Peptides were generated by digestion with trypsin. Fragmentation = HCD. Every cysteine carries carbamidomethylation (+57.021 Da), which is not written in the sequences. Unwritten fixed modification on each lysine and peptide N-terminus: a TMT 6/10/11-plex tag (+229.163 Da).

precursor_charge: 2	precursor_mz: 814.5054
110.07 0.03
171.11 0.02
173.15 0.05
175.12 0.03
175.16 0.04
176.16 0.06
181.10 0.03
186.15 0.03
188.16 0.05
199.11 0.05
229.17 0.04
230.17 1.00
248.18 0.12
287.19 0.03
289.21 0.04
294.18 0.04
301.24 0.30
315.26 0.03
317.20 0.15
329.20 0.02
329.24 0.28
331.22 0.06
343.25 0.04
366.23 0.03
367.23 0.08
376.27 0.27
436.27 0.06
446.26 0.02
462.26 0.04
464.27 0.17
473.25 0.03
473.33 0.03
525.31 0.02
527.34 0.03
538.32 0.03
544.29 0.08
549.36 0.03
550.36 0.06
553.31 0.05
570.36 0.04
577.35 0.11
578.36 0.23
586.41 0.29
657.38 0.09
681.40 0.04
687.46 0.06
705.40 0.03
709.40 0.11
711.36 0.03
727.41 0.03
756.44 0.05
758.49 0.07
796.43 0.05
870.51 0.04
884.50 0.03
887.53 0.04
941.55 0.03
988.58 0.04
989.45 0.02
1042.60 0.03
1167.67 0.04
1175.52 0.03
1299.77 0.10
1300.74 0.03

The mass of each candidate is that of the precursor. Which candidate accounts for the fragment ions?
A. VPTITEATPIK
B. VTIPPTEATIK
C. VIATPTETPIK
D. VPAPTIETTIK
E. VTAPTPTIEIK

It is A, VPTITEATPIK.

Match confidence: almost certain, 99%
Fragment assignments:
230.17 → intact tag
301.24 → a1
329.24 → b1
376.27 → y1
527.34 → b3
586.41 → y3
687.46 → y4
758.49 → y5
870.51 → b6
887.53 → y6
941.55 → b7
988.58 → y7
1042.60 → b8
1299.77 → y10